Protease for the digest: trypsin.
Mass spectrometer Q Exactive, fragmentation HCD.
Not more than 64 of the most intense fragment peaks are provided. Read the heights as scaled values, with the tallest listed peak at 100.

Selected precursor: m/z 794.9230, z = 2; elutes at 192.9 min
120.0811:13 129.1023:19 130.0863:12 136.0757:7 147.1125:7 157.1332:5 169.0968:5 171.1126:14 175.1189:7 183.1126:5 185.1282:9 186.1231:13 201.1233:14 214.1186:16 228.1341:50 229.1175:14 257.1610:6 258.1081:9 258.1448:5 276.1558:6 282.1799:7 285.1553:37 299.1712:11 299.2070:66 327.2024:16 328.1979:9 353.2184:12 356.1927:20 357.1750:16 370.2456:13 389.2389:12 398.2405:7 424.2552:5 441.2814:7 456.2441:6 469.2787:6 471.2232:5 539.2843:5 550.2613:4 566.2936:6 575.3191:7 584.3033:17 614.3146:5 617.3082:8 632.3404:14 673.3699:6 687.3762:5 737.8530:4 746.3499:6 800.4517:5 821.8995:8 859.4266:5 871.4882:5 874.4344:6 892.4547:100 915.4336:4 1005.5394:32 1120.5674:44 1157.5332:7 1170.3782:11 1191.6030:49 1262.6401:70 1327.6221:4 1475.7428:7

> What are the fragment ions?
147.11 [y1], 276.16 [y2], 389.24 [y3], 575.32 [y4], 632.34 [y5], 892.45 [y7], 1005.54 [y8], 1120.57 [y9], 1191.60 [y10], 1262.64 [y11], 1475.74 [y14], 171.11 [b2], 228.13 [b3], 327.20 [b4], 398.24 [b5], 469.28 [b6], 584.30 [b7], 129.10 [y1-H2O], 130.09 [y1-NH3], 258.14 [y2-H2O], 566.29 [b7-H2O], 299.21 [a4], 370.25 [a5], 441.28 [a6], 201.12 [int(DL-CO)], 214.12 [int(GGV)], 229.12 [int(DL)], 258.11 [int(AAD)], 285.16 [int(GGVA)], 299.17 [int(GVAA)], 357.18 [int(VAAD)], 617.31 [int(PYGWL)], 746.35 [int(PYGWLE)], 136.08 [Imm-Y]

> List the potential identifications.
IGGVAADLPYGWLEK
Confidence: secure
Runners-up: n/a

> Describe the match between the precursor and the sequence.
Calc. m/z 794.9221, error +1.1 ppm.

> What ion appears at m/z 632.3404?
Ion y5 is the peak at m/z 632.3404: the last 5 residues (GWLEK), charge 1+.

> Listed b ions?
b2, b3, b4, b5, b6 and b7.